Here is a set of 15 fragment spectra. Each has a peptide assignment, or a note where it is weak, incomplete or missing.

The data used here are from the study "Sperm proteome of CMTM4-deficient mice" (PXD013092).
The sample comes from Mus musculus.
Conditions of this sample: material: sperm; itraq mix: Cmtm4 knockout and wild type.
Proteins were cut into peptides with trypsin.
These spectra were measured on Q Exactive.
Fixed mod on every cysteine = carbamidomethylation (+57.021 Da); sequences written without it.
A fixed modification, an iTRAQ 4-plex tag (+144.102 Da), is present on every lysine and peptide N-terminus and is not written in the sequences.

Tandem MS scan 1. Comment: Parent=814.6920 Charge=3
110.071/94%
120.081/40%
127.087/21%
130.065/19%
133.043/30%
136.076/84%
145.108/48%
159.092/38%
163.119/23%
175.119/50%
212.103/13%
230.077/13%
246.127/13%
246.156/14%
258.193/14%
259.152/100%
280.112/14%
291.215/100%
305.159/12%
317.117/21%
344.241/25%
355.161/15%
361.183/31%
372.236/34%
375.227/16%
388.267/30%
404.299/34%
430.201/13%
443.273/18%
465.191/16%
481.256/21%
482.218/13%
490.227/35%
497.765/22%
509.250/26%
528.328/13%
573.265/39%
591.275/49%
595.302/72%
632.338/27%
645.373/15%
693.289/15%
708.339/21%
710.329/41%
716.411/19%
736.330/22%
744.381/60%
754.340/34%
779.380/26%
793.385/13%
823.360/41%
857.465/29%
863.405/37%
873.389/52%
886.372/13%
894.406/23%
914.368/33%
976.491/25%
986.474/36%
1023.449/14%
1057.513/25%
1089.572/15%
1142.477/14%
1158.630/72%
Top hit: TDETYCIDNEALYDICFR
Probability: 99%
Other contenders: nothing close
Peak annotations:
120.08	immonium F
133.04	immonium C(cam)
136.08	immonium Y
145.11	intact tag
175.12	y1
246.16	b1
305.16	y2-NH3
361.18	b2
465.19	y3-NH3
482.22	y3
490.23	b3
573.27	b4-H2O
591.28	b4
595.30	y4
710.33	y5
736.33	b5-H2O
754.34	b5
873.39	y6
886.37	a6
914.37	b6
986.47	y7
1057.51	y8
1142.48	b8

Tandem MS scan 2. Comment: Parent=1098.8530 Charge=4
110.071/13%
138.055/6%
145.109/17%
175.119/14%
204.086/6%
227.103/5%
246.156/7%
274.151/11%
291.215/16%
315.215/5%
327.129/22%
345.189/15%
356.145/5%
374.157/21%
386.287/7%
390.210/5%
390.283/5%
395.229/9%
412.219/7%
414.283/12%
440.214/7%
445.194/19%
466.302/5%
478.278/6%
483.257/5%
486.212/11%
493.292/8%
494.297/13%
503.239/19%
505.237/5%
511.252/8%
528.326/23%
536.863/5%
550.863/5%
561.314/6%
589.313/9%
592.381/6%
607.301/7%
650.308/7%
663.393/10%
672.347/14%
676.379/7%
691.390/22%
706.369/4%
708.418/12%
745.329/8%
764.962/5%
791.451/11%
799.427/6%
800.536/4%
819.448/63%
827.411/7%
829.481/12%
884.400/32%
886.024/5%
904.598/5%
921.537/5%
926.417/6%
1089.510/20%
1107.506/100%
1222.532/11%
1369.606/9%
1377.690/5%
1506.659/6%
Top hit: KQSKPVTTPEEIAQVATISAN(+0.98)GDKDIGNIISDAMK with an M+1 precursor
Probability: 45%
Other contenders: KQSKPVTTPEEIAQVATISANGDKDIGN(+0.98)IISDAMK with an M+1 precursor (confidence 10%)
Peak annotations for the first candidate:
145.11	intact tag
291.22	y1
493.29	y3
550.86	b6++
592.38	b7-H2O++
764.96	b10++
829.48	b11++
886.02	b12++
904.60	b4

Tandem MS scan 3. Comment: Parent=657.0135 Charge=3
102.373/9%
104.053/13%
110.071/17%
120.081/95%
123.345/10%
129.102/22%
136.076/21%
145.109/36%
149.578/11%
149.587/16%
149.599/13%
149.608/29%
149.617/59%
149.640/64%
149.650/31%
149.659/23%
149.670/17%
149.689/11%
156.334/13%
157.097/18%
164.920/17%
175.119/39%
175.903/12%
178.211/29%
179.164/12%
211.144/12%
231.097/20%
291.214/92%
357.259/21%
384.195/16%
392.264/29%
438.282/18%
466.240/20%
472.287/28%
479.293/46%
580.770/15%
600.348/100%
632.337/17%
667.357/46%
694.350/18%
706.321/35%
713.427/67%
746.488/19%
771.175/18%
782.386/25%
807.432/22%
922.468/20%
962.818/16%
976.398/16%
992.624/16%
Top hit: VIN(+0.98)QILTEMDGMSTK
Probability: 99%
Other contenders: nothing close
Peak annotations:
104.05	immonium M
145.11	intact tag
291.21	y1
357.26	b2
392.26	y2
472.29	b3
479.29	y3
600.35	b4
667.36	y5
713.43	b5
782.39	y6

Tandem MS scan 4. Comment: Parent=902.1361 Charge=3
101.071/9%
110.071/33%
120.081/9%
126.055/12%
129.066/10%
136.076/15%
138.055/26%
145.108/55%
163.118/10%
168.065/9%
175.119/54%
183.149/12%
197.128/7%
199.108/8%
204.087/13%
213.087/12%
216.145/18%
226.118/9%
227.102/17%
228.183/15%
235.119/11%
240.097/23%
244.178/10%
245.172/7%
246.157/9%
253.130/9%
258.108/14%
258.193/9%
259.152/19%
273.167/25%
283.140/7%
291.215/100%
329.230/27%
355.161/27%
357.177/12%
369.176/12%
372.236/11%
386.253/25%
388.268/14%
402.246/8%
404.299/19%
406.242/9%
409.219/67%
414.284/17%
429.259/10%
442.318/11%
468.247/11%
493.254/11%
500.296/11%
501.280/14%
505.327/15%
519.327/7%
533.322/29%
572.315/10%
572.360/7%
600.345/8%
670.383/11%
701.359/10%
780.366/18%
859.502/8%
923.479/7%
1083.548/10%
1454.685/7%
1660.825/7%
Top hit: QLFHPEQLITGKEDAANN(+0.98)YAR
Probability: 95%
Other contenders: nothing close
Peak annotations:
101.07	immonium Q
110.07	immonium H
120.08	immonium F
136.08	immonium Y
145.11	intact tag
175.12	y1
245.17	a1
246.16	y2
258.11	internal DAA
273.17	b1
355.16	y6++
386.25	b2
409.22	y3
468.25	internal PEQL
505.33	a3
533.32	b3
670.38	b4
780.37	y7
1454.69	y12

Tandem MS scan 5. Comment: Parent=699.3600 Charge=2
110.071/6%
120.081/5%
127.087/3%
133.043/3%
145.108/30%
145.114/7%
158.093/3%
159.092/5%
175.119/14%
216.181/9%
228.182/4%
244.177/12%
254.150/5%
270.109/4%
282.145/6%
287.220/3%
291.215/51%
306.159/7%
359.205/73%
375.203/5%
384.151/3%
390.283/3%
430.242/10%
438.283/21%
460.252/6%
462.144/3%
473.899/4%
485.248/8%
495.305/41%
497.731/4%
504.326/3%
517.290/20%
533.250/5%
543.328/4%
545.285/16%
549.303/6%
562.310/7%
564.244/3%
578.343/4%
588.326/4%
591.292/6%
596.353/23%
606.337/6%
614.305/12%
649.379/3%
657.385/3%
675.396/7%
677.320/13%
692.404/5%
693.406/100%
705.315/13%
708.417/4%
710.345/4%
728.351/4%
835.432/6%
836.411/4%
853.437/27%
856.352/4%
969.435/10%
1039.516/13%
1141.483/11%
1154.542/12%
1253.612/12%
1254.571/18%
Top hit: VDWCPTGFK
Probability: 99%
Other contenders: nothing close
Peak annotations:
120.08	immonium F
133.04	immonium C(cam)
145.11	intact tag
159.09	immonium W
216.18	a1
244.18	b1
291.22	y1
359.21	b2
438.28	y2
462.14	internal DWC
495.31	y3
517.29	a3
545.29	b3
578.34	y4-H2O
596.35	y4
675.40	y5-H2O
677.32	a4
693.41	y5
705.32	b4
835.43	y6-H2O
836.41	y6-NH3
853.44	y6
1039.52	y7
1154.54	y8

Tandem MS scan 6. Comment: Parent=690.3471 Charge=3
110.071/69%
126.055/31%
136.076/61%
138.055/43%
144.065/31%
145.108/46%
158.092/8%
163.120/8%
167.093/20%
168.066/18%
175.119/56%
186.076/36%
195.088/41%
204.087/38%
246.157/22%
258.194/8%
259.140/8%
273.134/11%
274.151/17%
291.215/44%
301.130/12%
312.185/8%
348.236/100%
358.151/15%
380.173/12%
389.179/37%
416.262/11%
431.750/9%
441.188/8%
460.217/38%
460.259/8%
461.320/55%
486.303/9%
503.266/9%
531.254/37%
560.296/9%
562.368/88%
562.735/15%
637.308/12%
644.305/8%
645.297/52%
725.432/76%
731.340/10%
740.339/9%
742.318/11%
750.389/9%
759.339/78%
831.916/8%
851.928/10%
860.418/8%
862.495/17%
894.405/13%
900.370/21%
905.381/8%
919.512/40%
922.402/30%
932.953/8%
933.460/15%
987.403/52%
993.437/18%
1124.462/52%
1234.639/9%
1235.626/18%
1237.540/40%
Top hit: EDAANNYARGHYTIGK with an M+1 precursor
Probability: 90%
Other contenders: nothing close
Peak annotations:
110.07	immonium H
136.08	immonium Y
145.11	intact tag
167.09	internal GH-CO
195.09	internal GH
246.16	a1
273.13	internal HY-CO
274.15	b1
291.22	y1
301.13	internal HY
348.24	y2
358.15	internal GHY
389.18	b2
431.75	y6++
460.22	b3
460.26	y7++
461.32	y3
531.25	b4
562.37	y4
645.30	b5
725.43	y5
731.34	a6
742.32	b6-NH3
759.34	b6
862.50	y6
894.41	a7
905.38	b7-NH3
919.51	y7
922.40	b7
993.44	b8

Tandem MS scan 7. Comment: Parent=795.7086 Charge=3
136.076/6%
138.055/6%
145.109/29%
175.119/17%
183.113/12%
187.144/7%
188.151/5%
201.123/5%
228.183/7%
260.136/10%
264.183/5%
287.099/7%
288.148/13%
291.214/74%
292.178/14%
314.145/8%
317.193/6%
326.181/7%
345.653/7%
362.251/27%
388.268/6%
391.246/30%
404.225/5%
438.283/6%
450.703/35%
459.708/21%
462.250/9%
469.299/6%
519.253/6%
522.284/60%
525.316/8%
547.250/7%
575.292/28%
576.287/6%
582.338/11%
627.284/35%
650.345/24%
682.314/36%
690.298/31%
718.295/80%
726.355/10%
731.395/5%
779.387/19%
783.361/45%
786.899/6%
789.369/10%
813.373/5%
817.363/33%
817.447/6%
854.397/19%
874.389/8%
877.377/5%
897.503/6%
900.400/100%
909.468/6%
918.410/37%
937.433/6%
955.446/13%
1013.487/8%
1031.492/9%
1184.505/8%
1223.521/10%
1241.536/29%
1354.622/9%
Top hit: ATSN(-17.03)GCVTIIGGGDTATCCAK
Probability: 70%
Other contenders: nothing close
Peak annotations:
145.11	intact tag
183.11	internal VT-H2O
188.15	a1
201.12	internal VT
287.10	internal GGGD
291.21	y1
317.19	b2
362.25	y2
404.23	b3
522.28	y3
682.31	y4
690.30	a6
718.30	b6
783.36	y5
789.37	a7
817.36	b7
854.40	y6
900.40	b8-H2O
918.41	b8
937.43	y7-H2O
955.45	y7
1013.49	b9-H2O
1031.49	b9
1184.51	y10
1223.52	y11-H2O
1241.54	y11
1354.62	y12

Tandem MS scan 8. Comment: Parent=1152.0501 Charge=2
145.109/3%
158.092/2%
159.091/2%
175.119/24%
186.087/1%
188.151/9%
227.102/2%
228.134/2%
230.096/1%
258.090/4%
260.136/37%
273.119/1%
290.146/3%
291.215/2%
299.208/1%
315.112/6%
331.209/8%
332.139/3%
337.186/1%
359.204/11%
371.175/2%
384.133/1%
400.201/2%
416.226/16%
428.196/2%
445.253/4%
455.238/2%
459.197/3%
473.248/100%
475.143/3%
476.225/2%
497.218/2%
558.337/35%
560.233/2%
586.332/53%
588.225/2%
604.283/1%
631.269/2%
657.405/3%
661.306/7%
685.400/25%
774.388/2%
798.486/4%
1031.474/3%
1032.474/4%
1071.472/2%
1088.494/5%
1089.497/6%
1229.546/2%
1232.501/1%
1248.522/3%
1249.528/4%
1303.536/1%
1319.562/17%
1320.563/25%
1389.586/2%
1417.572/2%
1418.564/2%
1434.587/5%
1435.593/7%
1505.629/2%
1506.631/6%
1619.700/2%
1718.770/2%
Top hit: DVGGIVLAN(+0.98)ACGPCIGQWDR
Probability: 90%
Other contenders: nothing close
Peak annotations:
145.11	intact tag
158.09	y1-NH3
159.09	immonium W
175.12	y1
186.09	internal GQ
228.13	internal GGI
230.10	internal PC-CO
258.09	internal PC
260.14	b1
273.12	y2-NH3
290.15	y2
315.11	internal CGP
331.21	a2
359.20	b2
371.18	internal PCI
416.23	b3
428.20	internal GPCI
445.25	a4
455.24	b4-H2O
459.20	y3-NH3
473.25	b4
475.14	internal CGPC
476.23	y3
558.34	a5
586.33	b5
604.28	y4
657.41	a6
661.31	y5
685.40	b6
774.39	y6
798.49	b7
1031.47	y8
1071.47	y9-NH3
1088.49	y9
1089.50	y9 M+1
1248.52	y10
1249.53	y10 M+1
1319.56	y11
1320.56	y11 M+1
1417.57	y12-NH3
1418.56	y12-NH3 M+1
1434.59	y12
1435.59	y12 M+1
1505.63	y13

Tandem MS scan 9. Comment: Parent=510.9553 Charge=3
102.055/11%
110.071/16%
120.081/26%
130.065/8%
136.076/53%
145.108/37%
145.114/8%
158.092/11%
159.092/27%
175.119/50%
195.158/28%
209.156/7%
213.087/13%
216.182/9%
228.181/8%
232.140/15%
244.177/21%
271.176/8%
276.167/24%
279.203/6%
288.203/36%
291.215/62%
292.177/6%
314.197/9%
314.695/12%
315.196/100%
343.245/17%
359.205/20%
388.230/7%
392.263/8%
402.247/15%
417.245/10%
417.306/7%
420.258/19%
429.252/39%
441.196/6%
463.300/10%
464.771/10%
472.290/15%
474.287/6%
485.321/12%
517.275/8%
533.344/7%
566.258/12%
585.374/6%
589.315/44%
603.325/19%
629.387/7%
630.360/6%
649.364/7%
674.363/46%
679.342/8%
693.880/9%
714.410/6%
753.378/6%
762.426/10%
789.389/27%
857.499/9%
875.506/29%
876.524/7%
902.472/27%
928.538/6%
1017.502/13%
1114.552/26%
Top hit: KPDIDAWELR
Probability: 99%
Other contenders: nothing close
Peak annotations:
102.06	immonium E
145.11	intact tag
158.09	y1-NH3
159.09	immonium W
175.12	y1
209.16	b1++
213.09	internal PD
271.18	y2-NH3
288.20	y2
315.20	b3++
417.25	y3
417.31	b1
429.25	b5++
441.20	internal PDID
464.77	b6++
603.33	y4
629.39	b3
674.36	y5
789.39	y6
857.50	b5
902.47	y7
928.54	b6
1017.50	y8
1114.55	y9

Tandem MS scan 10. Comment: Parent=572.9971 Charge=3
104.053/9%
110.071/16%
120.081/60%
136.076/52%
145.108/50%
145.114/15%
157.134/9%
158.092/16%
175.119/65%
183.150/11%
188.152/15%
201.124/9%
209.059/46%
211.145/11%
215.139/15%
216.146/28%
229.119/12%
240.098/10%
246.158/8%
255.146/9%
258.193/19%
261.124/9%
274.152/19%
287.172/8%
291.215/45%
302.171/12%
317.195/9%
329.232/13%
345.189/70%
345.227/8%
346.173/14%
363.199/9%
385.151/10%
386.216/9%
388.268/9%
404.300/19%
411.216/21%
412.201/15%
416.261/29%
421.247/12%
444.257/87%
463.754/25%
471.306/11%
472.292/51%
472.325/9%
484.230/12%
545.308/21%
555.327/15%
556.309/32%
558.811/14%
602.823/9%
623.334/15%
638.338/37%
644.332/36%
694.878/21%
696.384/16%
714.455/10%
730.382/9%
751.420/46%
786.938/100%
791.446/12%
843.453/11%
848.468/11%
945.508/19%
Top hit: ALIAGGGAPEIELALR + a sodium ion in place of a proton (+21.982 Da) (site open)
Probability: 40%
Other contenders: nothing close
Peak annotations:
145.11	intact tag
158.09	y1-NH3
175.12	y1
188.15	a1
216.15	b1
329.23	b2
472.33	y4
602.82	y12++
638.34	y13++
694.88	y14++
714.46	y6
751.42	y15++
945.51	y8-NH3

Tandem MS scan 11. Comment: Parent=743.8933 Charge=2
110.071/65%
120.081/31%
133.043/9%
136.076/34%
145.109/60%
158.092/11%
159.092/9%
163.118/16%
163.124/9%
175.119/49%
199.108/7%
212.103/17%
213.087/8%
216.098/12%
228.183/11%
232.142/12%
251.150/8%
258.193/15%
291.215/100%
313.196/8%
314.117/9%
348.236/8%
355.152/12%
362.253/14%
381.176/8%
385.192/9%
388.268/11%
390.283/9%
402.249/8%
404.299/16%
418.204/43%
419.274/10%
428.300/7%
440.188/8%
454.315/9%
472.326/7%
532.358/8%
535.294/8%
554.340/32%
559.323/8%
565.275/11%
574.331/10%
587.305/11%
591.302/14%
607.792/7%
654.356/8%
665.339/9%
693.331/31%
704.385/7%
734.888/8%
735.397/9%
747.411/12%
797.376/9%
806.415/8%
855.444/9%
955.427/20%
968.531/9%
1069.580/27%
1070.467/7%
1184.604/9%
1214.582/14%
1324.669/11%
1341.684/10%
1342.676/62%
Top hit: SADTLWDIQK, carrying a sodium ion in place of a proton (+21.982 Da) at an undetermined site
Probability: 90%
Other contenders: nothing close
Peak annotations:
145.11	intact tag
159.09	immonium W
232.14	b1
291.22	y1
402.25	y2-NH3
418.20	b3
419.27	y2
532.36	y3
535.29	y7++
734.89	precursor-H2O++
855.44	y5
955.43	b7
968.53	y6
1069.58	y7
1184.60	y8

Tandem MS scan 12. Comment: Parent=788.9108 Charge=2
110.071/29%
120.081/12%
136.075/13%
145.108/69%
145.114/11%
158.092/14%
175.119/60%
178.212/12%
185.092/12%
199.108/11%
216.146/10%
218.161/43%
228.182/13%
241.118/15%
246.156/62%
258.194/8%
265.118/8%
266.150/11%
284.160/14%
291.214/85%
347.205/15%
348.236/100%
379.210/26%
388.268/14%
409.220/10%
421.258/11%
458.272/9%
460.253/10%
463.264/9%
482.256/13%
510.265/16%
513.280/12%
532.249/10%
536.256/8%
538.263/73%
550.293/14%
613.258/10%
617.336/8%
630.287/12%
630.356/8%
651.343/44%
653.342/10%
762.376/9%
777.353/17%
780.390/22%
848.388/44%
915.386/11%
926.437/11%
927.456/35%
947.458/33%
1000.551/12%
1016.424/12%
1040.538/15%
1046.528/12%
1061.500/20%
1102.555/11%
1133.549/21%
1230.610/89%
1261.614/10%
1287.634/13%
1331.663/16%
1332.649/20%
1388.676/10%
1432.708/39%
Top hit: TTPSVVAFT(-18.01)ADGER
Probability: 40%
Other contenders: TTPSVVAFTAD(-18.01)GER (confidence 35%); TTPSVVAFTADGE(-18.01)R (confidence 15%)
The doubt is over which residue is modified.
Peak annotations for the first candidate:
120.08	immonium F
145.11	intact tag
158.09	y1-NH3
175.12	y1
218.16	a1
246.16	b1
266.15	internal PSV-H2O
284.16	internal PSV
347.21	b2
513.28	b4-H2O
613.26	y6-NH3
630.29	y6
630.36	b5
777.35	y7
780.39	precursor-NH3++
848.39	y8
947.46	y9
1046.53	y10
1133.55	y11
1230.61	y12
1331.66	y13

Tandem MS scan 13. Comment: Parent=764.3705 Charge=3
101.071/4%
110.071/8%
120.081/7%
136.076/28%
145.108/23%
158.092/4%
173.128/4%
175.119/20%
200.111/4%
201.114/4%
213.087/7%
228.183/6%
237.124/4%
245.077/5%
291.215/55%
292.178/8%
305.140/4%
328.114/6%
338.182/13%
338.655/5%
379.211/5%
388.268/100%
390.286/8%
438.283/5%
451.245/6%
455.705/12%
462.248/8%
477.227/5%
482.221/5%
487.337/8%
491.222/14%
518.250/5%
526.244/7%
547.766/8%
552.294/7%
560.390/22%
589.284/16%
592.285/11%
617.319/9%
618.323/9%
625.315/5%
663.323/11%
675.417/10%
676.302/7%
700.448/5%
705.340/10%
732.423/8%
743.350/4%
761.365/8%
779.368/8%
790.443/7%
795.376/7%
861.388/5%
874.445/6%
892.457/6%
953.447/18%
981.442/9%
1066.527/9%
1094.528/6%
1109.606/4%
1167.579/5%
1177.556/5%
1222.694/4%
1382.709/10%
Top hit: FSPDSTLLATCSADQTCK with an M+1 precursor
Probability: 99%
Other contenders: nothing close
Peak annotations:
101.07	immonium Q
120.08	immonium F
145.11	intact tag
291.22	y1
292.18	b1
379.21	b2
451.25	y2
477.23	y7++
552.29	y3
663.32	y4-NH3
761.37	b6-H2O
779.37	b6
795.38	y5
874.45	b7-H2O
892.46	b7
953.45	y7

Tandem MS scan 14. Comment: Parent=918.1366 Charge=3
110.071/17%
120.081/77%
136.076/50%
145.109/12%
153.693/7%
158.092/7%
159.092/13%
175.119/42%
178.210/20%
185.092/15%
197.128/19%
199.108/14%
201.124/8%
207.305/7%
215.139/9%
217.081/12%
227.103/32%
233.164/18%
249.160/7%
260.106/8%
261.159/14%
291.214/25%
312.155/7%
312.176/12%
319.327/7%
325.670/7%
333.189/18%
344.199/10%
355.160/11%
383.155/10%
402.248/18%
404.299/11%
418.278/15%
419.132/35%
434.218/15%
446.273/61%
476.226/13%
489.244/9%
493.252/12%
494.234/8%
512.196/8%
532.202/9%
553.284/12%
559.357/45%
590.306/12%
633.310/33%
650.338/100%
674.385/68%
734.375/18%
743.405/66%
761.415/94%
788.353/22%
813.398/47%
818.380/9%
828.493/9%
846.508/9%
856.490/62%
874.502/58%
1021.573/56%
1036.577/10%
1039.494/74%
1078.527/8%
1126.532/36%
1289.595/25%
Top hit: STLIN(+0.98)SLFLTDLYSPEYPGPSHR
Probability: 99%
Other contenders: nothing close
Peak annotations:
110.07	immonium H
120.08	immonium F
136.08	immonium Y
145.11	intact tag
158.09	y1-NH3
175.12	y1
185.09	internal SP
197.13	internal TL-H2O
199.11	internal PE-CO
201.12	internal SL
215.14	internal TL
217.08	internal TD
227.10	internal PE
233.16	internal LF-CO
261.16	internal LF
312.18	y2
325.67	y6++
333.19	b2
418.28	a3
446.27	b3
476.23	internal PGPSH
553.28	y5
559.36	b4
633.31	y6-NH3
650.34	y6
674.39	b5
743.41	b6-H2O
761.42	b6
813.40	y7
846.51	a7
856.49	b7-H2O
874.50	b7
1021.57	b8
1039.49	y9
1126.53	y10
1289.60	y11

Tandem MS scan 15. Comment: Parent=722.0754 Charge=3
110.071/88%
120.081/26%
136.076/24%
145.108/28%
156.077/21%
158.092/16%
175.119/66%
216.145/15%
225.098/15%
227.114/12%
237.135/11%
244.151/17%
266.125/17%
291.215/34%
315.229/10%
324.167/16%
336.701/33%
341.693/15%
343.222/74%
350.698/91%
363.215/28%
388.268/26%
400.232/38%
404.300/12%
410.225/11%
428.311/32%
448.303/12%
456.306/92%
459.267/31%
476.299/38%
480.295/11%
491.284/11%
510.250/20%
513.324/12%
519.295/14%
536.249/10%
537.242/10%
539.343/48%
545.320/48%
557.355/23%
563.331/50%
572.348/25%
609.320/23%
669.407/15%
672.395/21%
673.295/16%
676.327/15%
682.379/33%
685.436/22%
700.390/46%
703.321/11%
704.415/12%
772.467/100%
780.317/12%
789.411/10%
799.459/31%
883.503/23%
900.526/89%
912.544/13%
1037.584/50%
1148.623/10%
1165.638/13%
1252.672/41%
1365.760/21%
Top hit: AFLSHVISQHQSLLGNIR
Probability: 99%
Other contenders: nothing close
Peak annotations:
110.07	immonium H
120.08	immonium F
145.11	intact tag
158.09	y1-NH3
175.12	y1
216.15	b1
225.10	internal SH
237.14	internal HV
266.13	internal QH
324.17	internal SHV
341.69	b5-H2O++
343.22	y6++
350.70	b5++
363.22	b2
400.23	b6++
448.30	a3
459.27	y4
476.30	b3
491.28	b8-H2O++
519.30	y9++
545.32	b4-H2O
563.33	b4
572.35	y5
672.40	a5
682.38	b5-H2O
685.44	y6
700.39	b5
772.47	y7
799.46	b6
883.50	y8-NH3
900.53	y8
912.54	b7
1037.58	y9
1148.62	y10-NH3
1165.64	y10
1252.67	y11
1365.76	y12